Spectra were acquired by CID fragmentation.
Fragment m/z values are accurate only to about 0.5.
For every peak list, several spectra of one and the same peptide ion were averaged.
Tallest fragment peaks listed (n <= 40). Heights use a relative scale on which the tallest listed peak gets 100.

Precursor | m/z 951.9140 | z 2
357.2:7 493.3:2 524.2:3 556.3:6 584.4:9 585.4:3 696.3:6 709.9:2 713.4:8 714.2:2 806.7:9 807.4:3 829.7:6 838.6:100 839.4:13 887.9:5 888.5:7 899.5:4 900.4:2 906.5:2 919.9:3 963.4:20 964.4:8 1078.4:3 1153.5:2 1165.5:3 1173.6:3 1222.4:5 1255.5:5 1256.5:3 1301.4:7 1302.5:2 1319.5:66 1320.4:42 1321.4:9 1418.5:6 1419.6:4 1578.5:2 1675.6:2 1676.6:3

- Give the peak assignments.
    838.6 y16(2+)
  1319.5 y13
  1320.4 y13 isotope
  963.4 y9
  584.4 b6
  964.4 y9 isotope
  1301.4 y13-H2O
  556.3 a6
  1418.5 y14
  696.3 y6
  887.9 y17(2+)
  1222.4 y12
  1419.6 y14 isotope
  807.4 b9-H2O
  1078.4 y10
  1165.5 y11
  585.4 b6 isotope
  1676.6 y16 isotope
  524.2 y4
  709.9 y14(2+)
  1675.6 y16
  906.5 y8
  1578.5 y15

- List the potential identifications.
  AGVPC(cam)VPGSDGPLGDDM(ox)DK
Confidence: high, 99%